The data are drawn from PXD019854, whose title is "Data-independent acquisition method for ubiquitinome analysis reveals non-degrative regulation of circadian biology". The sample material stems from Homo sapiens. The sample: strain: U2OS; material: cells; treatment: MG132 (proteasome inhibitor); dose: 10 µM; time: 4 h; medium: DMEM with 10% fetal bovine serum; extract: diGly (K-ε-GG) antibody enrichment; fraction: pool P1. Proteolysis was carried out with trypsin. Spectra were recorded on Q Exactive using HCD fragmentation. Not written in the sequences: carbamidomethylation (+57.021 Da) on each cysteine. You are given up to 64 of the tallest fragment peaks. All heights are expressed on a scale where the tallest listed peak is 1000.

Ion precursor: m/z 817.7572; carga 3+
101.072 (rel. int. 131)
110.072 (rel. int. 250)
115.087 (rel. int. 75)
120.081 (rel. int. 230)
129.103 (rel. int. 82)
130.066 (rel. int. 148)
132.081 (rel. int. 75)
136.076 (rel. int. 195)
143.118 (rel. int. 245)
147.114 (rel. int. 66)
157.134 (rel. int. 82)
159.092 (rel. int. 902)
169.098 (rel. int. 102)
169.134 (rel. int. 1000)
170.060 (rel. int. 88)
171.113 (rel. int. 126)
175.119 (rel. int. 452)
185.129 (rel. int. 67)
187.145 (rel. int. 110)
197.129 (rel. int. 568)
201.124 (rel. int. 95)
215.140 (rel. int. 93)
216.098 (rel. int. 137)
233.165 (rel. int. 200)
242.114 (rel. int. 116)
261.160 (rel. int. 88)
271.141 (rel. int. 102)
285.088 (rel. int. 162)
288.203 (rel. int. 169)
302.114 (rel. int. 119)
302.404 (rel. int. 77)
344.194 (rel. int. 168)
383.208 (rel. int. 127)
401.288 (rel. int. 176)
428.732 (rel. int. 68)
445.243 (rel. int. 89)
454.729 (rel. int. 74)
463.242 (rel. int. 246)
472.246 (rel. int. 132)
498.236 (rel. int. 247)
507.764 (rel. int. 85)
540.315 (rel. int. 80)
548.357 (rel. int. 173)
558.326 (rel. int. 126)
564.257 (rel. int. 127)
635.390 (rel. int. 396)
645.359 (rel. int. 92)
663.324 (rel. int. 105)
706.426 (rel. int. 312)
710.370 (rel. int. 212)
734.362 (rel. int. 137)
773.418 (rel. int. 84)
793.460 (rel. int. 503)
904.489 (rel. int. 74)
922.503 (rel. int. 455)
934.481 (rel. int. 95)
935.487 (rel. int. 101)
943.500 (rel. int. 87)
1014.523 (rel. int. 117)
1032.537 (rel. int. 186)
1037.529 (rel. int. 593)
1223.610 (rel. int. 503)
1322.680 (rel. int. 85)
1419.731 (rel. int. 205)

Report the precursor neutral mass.
Computed: 2450.250 Da. Method: (m/z − 1.00728) × 3.

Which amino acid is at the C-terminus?
Arginine, i.e. R.

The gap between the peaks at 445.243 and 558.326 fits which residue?
The gap comes to 113.083. The residue that fits is leucine or isoleucine (L/I), residue mass 113.084.

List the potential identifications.
TK[+114.0429]TISQTSAPVWDESASFLIR
Estimated confidence: 99%

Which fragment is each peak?
101.072 imm Q, 120.081 imm F, 159.092 imm W, 169.098 int(AP), 169.134 int(PV-CO), 175.119 y1, 187.145 int(TI-CO), 197.129 int(PV), 201.124 int(IS), 215.140 int(TI), 216.098 int(SQ), 288.203 y2, 302.114 int(WD), 344.194 b2, 383.208 int(PVW), 401.288 y3, 428.732 b7-H2O++, 445.243 b3, 472.246 b8-H2O++, 498.236 int(PVWD), 507.764 b9-H2O++, 540.315 b4-H2O, 548.357 y4, 558.326 b4, 635.390 y5, 645.359 b5, 706.426 y6, 710.370 y12++, 773.418 b6, 793.460 y7, 904.489 y8-H2O, 922.503 y8, 1014.523 b9-H2O, 1032.537 b9, 1037.529 y9, 1223.610 y10, 1322.680 y11, 1419.731 y12
Probably co-isolated: FIECYIAEQNM[+15.9949]VSIAVGCATR (3+, m/z 816.72): 261.160 b2, 564.257 y5, 663.324 y6, 734.362 y7, 934.481 y9